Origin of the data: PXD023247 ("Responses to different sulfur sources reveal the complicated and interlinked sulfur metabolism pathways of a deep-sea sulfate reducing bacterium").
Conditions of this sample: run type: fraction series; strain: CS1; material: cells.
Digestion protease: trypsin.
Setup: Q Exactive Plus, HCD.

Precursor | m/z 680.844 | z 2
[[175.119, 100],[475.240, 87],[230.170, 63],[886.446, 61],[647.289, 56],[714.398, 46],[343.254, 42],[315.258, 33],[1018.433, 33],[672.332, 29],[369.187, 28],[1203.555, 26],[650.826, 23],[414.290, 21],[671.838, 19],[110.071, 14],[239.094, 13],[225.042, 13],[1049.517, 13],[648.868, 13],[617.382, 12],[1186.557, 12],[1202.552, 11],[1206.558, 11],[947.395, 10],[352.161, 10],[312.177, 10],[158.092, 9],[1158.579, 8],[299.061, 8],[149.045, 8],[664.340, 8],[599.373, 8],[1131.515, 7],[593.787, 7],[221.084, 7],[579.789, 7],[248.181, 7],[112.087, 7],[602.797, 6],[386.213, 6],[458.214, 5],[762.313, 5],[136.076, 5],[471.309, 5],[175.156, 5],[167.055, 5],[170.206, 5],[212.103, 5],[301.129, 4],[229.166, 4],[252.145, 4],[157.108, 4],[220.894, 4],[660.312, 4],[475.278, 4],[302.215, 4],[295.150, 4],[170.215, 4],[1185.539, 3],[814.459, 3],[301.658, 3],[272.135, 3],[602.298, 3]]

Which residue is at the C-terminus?
Residue: arginine (R).

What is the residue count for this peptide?
10 amino acid residues.

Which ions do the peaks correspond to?
Imm-H (110.071), Imm-R-NH3 (112.087), Imm-Y (136.076), y1-H2O (157.108), y1-NH3 (158.092), y1 (175.119), tag ion (230.170), y2-NH3 (295.150), int(YH) (301.129), y2 (312.177), a1 (315.258), b1 (343.254), b2 (414.290), y3-NH3 (458.214), b3 (471.309), y3 (475.240), b9^2 (593.787), b4 (599.373), y5 (647.289), p-H2O^2 (671.838), p-NH3^2 (672.332), b5 (714.398), y6 (762.313), b7 (886.446), y8 (947.395), y9 (1018.433), b8 (1049.517), a9 (1158.579), b9 (1186.557)

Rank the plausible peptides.
- [TMT6plex]-IAGQDGDYHR | very strong, 99%

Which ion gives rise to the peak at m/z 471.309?
The ion b3 accounts for m/z 471.309: the first 3 residues (IAG), charge 1+.